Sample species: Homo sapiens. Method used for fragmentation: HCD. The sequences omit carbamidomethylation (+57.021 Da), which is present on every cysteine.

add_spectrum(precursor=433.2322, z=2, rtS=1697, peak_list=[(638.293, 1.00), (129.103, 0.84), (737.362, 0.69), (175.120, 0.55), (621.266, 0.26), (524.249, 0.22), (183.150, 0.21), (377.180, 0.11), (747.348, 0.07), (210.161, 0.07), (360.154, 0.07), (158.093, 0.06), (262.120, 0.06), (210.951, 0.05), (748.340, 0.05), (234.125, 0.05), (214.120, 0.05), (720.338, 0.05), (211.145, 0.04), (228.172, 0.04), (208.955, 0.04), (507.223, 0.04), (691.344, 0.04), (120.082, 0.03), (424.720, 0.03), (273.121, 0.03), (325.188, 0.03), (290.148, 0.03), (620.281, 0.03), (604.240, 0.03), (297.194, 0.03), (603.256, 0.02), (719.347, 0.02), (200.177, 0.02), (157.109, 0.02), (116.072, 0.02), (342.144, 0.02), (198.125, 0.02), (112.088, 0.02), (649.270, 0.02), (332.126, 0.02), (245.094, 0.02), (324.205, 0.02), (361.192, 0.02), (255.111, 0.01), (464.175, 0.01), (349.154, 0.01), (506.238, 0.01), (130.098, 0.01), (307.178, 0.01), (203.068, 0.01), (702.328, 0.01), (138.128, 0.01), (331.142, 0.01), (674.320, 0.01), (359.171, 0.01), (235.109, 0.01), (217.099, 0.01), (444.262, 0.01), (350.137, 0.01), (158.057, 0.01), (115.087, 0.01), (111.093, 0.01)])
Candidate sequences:
* KVNFSDR (secure, 99%)
Modifications: none
Molecular formula: C37H60N12O12
Mass error: +5.2 ppm
Bonds covered: 6 of 6
Source protein: Fermitin family homolog 2 (FERMT2, Q96AC1)
Residues: 112-118
Species: Homo sapiens
Observed mass: 864.450 Da
Order taken from the database: none
Fragment ions:
mz,ion
638.29,y_5
737.36,y_6
175.12,y_1
621.27,y_5-NH3
524.25,y_4
377.18,y_3
210.16,b_2-H2O
360.15,y_3-NH3
158.09,y_1-NH3
262.12,internal-NF
234.13,internal-NF-CO
214.12,internal-VN
720.34,y_6-NH3
211.15,b_2-NH3
228.17,b_2
507.22,y_4-NH3
691.34,b_6
120.08,imm. F
424.72,prec-NH3++
273.12,y_2-NH3
325.19,b_3-NH3
290.15,y_2
620.28,y_5-H2O
719.35,y_6-H2O
200.18,a_2
157.11,y_1-H2O
112.09,imm. R-NH3
332.13,internal-FSD-H2O
324.21,b_3-H2O
361.19,internal-VNF
349.15,internal-NFS
506.24,y_4-H2O
203.07,internal-SD
331.14,internal-NFS-H2O
674.32,b_6-NH3
359.17,y_3-H2O
235.11,internal-FS
217.10,internal-FS-H2O
350.14,internal-FSD